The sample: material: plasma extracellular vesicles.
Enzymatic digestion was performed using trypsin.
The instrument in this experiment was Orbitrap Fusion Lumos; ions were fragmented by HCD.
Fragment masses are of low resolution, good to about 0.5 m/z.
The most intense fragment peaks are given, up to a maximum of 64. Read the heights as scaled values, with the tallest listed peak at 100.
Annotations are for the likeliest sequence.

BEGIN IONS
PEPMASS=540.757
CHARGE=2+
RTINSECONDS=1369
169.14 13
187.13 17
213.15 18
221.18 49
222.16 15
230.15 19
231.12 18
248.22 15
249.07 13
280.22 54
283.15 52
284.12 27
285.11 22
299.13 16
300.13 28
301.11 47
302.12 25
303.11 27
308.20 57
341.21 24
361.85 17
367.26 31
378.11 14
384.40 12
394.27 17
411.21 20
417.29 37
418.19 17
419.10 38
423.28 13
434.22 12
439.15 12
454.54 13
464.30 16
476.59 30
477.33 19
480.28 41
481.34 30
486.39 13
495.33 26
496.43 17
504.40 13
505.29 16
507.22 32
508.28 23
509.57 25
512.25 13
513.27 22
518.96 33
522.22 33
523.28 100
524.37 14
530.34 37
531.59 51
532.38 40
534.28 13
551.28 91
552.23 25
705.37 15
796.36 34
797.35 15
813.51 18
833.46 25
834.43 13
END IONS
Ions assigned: y2+ = 248.22; y5+ = 530.34; b2+ = 230.15; b3+ = 367.26; b4+ = 480.28; b5+ = 551.28; b7+ = 705.37; b8+ = 833.46; y5-NH3+ = 513.27; b2-NH3+ = 213.15; b5-NH3+ = 534.28; precursor-H2O++ = 531.59; b5+ isotope = 552.23; b8+ isotope = 834.43
Candidate peptides:
  DNHLAPGQQT (prob. 0.99)
PTMs: none; Chemical formula: C44H69N15O17; Monoisotopic mass: 1079.4996 Da; Intensity explained: 24%; Backbone bonds with an ion: 6 of 9; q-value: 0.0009; Measured neutral mass: 1079.499 Da; Termini: one end was not made by the enzyme; Residues whose order the peaks leave open: D1-N2, P6-G7, Q9-T10